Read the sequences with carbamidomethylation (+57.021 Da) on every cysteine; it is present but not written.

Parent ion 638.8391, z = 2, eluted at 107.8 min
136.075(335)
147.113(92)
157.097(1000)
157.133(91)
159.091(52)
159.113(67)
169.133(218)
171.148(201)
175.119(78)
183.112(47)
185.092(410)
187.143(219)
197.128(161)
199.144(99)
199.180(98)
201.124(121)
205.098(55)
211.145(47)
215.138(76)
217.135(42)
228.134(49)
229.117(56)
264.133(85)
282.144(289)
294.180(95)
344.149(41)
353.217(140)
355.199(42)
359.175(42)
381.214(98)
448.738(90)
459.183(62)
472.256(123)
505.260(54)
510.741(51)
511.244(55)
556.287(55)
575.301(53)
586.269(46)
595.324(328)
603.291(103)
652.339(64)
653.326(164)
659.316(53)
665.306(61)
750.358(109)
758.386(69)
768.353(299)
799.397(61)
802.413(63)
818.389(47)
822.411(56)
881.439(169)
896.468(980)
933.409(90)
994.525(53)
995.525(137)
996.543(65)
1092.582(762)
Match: SPPVPFNLMFK (confidence 99%)
Mods: none | Chemical formula: C62H93N13O14S | Monoisotopic mass: 1275.6686 Da | Mass error: -3.8 ppm | Backbone bonds with an ion: 7 of 10 | Termini: one end was not made by the enzyme
Peak annotations: 157.097 = a2+; 896.468 = y7+; 1092.582 = y9+; 185.092 = b2+; 595.324 = y10++; 282.144 = b3+; 169.133 = int PV-CO; 197.128 = int PV; 353.217 = a4+; 995.525 = y8+; 472.256 = int PFNL; 750.358 = int PFNLMF; 603.291 = int PFNLM; 381.214 = b4+; 294.180 = y2+; 147.113 = y1+; 448.738 = y7++; 264.133 = b3-H2O+; 652.339 = y5+; 228.134 = int NL; 359.175 = int NLM

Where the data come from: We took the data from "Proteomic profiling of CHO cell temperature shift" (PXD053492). The sample analysed here came from Cricetulus griseus. Sample details: strain: CHO-K1 (monoclonal antibody producing); material: cells; medium: SFM-II; treatment: temperature shift to 31 °C. Cleavage enzyme: trypsin. The spectra come from Orbitrap Eclipse, and fragmentation was by HCD.